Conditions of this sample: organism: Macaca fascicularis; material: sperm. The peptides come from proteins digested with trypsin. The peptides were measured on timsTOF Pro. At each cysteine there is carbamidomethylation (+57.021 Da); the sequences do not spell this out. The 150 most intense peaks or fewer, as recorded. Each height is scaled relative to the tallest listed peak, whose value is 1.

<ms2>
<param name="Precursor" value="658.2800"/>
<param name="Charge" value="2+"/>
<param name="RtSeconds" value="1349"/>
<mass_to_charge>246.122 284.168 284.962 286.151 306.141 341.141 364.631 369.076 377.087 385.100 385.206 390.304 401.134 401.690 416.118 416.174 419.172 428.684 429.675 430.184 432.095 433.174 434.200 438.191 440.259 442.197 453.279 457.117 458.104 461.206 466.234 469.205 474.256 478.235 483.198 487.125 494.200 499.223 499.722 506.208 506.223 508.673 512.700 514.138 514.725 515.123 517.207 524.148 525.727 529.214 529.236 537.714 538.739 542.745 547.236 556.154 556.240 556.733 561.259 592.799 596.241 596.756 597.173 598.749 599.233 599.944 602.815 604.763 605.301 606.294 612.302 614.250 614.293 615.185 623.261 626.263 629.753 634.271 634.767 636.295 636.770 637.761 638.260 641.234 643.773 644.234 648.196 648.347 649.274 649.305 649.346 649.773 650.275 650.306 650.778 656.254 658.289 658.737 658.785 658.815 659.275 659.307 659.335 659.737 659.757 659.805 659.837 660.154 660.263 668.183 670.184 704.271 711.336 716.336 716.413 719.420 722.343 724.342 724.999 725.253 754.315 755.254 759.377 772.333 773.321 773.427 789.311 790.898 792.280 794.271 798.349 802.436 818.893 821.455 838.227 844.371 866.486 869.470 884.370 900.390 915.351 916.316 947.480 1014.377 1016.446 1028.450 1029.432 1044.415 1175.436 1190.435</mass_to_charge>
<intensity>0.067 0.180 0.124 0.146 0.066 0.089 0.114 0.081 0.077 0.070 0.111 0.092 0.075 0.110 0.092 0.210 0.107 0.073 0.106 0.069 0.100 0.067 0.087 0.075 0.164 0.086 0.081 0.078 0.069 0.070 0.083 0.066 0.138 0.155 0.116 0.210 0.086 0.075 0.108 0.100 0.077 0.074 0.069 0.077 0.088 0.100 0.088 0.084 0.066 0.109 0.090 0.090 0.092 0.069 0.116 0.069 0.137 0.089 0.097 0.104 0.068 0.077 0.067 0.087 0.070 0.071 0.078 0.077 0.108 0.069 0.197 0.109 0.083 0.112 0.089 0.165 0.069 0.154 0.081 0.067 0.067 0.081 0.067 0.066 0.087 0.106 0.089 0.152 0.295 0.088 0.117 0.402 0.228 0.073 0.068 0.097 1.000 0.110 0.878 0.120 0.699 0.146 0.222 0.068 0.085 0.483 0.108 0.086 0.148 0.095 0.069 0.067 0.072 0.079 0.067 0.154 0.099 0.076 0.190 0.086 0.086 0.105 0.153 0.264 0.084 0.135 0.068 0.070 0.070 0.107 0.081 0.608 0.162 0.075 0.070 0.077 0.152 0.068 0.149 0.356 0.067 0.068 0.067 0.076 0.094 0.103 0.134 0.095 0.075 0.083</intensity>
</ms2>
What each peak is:
mz,ion
284.17,y2
440.26,y4
612.30,y6
772.33,y7
900.39,y8
1028.45,y9
514.73,y9^2
416.17,b4
754.32,y7-18
506.21,y9-17^2
556.24,y10-18^2
556.73,y10-17^2
614.25,y11-17^2
1014.38,b10-18
649.27,prec-18^2
649.77,prec-17^2
650.28,prec-17^2 isotope
650.78,prec-17^2 2nd isotope
Best candidate: ADTQQCGDGVHK
Certainty: secure, 99%
Chemical formula: C51H82N18O21S | Error: -12.8 ppm | Matched intensity: 17% | Cleavages seen: 6 of 11 | Neutral mass: 1314.545 Da | Order taken from the database: A1-T3, G7-D8, G9-V10, H11-K12